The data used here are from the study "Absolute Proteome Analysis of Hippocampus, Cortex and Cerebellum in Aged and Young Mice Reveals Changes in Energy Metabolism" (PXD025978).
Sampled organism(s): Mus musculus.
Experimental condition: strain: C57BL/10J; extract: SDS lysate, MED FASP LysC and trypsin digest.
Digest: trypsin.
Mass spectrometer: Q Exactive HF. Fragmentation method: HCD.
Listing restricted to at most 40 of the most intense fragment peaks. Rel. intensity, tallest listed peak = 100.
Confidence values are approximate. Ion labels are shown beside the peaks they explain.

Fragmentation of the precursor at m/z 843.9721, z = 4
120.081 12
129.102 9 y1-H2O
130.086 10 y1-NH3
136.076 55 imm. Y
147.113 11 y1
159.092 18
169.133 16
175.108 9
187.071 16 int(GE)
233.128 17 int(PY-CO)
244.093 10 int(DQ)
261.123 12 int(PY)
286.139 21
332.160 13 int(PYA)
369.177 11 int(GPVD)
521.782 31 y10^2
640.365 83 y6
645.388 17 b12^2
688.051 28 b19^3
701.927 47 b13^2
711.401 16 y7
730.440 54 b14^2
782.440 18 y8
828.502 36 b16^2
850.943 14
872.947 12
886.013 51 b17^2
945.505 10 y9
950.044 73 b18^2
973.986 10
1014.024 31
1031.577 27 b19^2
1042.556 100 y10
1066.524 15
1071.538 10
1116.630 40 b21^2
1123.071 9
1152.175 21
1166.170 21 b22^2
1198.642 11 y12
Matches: {"LRGARVPLPSEILGPVDQYLGVPYAAPPIGEK": "probable, 90%"}
Chemical formula: C156H250N40O43 | Share of listed intensity explained: 81% | Backbone bonds with an ion: 15 of 31 | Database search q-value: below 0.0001 | Measured neutral mass: 3371.859 Da | Order not shown by the fragments: L1-I12, P15-V16, P27-E31